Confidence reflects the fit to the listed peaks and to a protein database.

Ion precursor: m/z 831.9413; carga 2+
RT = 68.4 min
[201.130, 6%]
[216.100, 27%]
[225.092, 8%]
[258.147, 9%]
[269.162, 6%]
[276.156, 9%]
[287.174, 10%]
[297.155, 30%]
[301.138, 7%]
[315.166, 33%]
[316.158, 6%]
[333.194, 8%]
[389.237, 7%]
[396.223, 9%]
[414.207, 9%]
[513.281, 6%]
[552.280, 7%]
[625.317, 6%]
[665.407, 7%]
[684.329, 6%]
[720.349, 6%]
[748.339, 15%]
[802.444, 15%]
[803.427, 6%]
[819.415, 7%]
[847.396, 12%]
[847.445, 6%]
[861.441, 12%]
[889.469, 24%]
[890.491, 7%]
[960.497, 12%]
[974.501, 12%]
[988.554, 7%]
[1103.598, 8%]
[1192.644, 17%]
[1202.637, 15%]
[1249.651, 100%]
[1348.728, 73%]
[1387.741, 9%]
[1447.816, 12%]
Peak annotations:
276.156  y2
389.237  y3
802.444  y6
889.469  y7
988.554  y8
1192.644  y10
1249.651  y11
1348.728  y12
1447.816  y13
216.100  b2
315.166  b3
861.441  b9
1387.741  b13
258.147  y2-18
297.155  b3-18
396.223  b4-18
287.174  a3
Candidate peptides: {"NTVVGGFVSHYLLEK": "99%"}
Modified residues: none; Molecular formula: C77H119N19O22; Calculated mass: 1661.8777 Da; Bond coverage: 9 of 14; Observed mass: 1661.868 Da; Residues whose order the peaks leave open: N1-T2, G6-F7, H10-L12, E14-K15

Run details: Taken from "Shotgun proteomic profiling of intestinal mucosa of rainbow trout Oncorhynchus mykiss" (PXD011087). Biological source: Oncorhynchus mykiss. Conditions of this sample: material: posterior intestinal mucosa; treatment: Yersinia ruckeri biotype 2 (A7959-11) bath exposure; time: 3 days post exposure; extract: FASP tryptic digest. The enzyme used for digestion was trypsin. Instrument | TripleTOF 5600.